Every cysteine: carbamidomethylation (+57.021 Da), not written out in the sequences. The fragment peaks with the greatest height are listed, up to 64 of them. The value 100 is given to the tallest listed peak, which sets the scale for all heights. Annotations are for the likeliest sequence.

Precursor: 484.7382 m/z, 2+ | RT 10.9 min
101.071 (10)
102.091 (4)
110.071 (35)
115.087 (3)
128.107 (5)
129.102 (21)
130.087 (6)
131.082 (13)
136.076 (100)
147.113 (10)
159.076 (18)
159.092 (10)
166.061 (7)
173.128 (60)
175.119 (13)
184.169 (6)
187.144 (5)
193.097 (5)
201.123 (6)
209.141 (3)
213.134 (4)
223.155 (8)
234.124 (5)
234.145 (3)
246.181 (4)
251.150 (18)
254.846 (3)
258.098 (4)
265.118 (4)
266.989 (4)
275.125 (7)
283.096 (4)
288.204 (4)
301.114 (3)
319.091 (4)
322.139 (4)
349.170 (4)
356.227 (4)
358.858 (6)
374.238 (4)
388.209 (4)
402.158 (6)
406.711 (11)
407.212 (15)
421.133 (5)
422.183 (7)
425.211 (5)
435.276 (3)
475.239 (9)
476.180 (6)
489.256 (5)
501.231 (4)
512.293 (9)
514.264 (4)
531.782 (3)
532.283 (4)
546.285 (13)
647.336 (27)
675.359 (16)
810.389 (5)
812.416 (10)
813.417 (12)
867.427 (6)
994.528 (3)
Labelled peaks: 101.071 = Q immonium, 129.102 = y1-H2O, 130.087 = y1-NH3, 131.082 = a2, 136.076 = Y immonium, 147.113 = y1, 159.076 = b2, 246.181 = y2, 301.114 = internal GDQ, 322.139 = b3, 356.227 = y3-H2O, 374.238 = y3, 402.158 = internal TGDQ, 425.211 = y8-H2O 2+, 546.285 = y5, 647.336 = y6, 810.389 = y7, 867.427 = y8
Rank 1: TGYTGDQVK
Certainty: 0.99
Modifications: none
Chemical formula: C41H65N11O16
Theoretical neutral mass: 967.4611 Da
Precursor error: +0.8 ppm
Source protein: Thrombospondin-4-B (LOC106568354, A0ABM3CPI8)
Observed mass: 967.462 Da
Residues the ladder does not order: G5-D6

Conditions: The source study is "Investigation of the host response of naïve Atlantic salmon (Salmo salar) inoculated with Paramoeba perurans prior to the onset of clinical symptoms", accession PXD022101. The sample was obtained from Salmo salar. Serum diluted in Tris/SDS buffer, reduced with DTT, FASP clean-up, iodoacetamide alkylation, trypsin digestion, C18 StageTip desalting; 60 min C18 nanoLC gradient, Q Exactive data-dependent top-12 HCD, label-free. Sample details: material: blood serum. The proteins underwent trypsin digestion. Spectra were acquired by HCD fragmentation; the instrument was Q Exactive.